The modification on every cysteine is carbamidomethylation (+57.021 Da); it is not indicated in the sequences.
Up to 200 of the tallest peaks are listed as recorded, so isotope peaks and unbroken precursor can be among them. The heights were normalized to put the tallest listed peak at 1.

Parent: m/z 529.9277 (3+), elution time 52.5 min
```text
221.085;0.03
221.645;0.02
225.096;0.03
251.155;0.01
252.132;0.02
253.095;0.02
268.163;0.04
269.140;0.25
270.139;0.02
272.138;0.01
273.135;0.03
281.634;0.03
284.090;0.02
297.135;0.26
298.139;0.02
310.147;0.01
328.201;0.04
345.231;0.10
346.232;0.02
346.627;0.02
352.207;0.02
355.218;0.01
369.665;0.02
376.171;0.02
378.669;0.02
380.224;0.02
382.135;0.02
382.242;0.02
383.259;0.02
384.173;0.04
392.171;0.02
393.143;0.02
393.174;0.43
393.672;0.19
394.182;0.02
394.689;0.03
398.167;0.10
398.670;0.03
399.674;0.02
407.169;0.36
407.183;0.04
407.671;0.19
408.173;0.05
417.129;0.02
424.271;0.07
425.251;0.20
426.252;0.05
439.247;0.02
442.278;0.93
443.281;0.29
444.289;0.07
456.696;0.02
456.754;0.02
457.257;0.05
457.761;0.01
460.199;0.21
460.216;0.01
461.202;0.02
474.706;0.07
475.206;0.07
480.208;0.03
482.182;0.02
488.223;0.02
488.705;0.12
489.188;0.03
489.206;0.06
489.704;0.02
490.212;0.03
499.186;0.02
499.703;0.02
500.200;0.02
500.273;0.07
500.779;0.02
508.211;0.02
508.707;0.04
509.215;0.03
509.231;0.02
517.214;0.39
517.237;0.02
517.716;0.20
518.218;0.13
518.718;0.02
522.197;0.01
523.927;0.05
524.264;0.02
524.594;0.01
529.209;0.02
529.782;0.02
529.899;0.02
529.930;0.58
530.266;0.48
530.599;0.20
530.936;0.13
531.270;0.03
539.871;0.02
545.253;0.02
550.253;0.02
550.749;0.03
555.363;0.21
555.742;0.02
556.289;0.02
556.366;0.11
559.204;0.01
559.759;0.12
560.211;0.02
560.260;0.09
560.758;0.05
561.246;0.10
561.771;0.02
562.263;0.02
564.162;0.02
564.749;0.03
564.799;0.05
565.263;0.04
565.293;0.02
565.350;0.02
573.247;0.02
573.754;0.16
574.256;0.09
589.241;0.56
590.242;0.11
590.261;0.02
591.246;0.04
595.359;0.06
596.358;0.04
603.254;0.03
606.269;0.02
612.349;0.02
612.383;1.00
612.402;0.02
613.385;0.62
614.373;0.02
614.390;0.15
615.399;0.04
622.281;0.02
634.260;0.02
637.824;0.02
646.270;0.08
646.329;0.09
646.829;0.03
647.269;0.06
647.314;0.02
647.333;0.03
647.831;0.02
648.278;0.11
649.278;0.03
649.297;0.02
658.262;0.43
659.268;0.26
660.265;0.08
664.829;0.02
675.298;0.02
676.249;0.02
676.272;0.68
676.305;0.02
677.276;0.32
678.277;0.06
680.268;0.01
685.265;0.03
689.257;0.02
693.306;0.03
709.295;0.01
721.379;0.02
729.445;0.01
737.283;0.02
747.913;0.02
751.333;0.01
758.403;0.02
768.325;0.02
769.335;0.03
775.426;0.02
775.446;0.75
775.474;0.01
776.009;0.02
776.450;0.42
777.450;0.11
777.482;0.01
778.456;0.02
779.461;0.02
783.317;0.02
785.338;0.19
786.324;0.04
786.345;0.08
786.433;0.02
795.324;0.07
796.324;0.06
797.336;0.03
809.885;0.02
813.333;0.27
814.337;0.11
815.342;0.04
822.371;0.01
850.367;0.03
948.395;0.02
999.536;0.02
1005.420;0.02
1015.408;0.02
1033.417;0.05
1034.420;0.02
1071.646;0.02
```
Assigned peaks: none made
Peptide matches: no peptide assigned
Observed mass: 1586.761 Da

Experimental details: The sample under study is from Adineta vaga. Sample details: material: whole animal soluble protein extract. The peptides come from proteins digested with trypsin. The measurements were made on timsTOF Pro.